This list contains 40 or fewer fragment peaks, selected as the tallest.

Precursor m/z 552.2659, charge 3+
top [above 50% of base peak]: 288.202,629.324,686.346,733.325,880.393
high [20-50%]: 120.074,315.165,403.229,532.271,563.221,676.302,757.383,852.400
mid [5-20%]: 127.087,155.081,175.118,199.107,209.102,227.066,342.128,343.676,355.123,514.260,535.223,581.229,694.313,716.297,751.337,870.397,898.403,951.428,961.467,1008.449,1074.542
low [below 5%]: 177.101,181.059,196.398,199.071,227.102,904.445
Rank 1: EDQAHLGFAGPEDLR
ID confidence: 99%
Calculated mass: 1653.7747 Da; Error: +0.7 ppm; Share of listed intensity explained: 89%; Bonds covered: 10 of 14; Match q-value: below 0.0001; Protein match: NAD(+) diphosphatase (SMACR_06704, A0A8S8ZWD5); Protein positions: 84-98; Precursor neutral mass: 1653.776 Da; Order not fixed by the main ion series: E1-H5
Fragment matches: 127.087 [GP-CO internal] | 155.081 [GP internal] | 175.118 [y1] | 199.107 [PE-CO internal] | 209.102 [AH internal] | 227.066 [b2-H2O] | 227.102 [PE internal] | 288.202 [y2] | 315.165 [y5++] | 342.128 [PED internal] | 343.676 [y6++] | 355.123 [b3-H2O] | 403.229 [y3] | 514.260 [y4-H2O] | 532.271 [y4] | 563.221 [b5-H2O] | 581.229 [b5] | 629.324 [y5] | 676.302 [b6-H2O] | 686.346 [y6] | 694.313 [b6] | 733.325 [b7-H2O] | 751.337 [b7] | 757.383 [y7] | 880.393 [b8-H2O] | 898.403 [b8] | 904.445 [y8] | 951.428 [b9-H2O] | 961.467 [y9] | 1008.449 [b10-H2O]

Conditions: organism=Sordaria macrospora. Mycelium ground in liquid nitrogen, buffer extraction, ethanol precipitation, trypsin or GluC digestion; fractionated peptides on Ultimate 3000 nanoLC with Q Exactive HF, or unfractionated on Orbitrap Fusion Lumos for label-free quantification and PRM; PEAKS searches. Conditions of this sample: strain: R19027 (wild type); genotype: wild type; genome: PRJNA391581; material: mycelium; time: 7 days; medium: BMM liquid medium; method: trypsin digestion, pH 8. The digest was prepared with trypsin.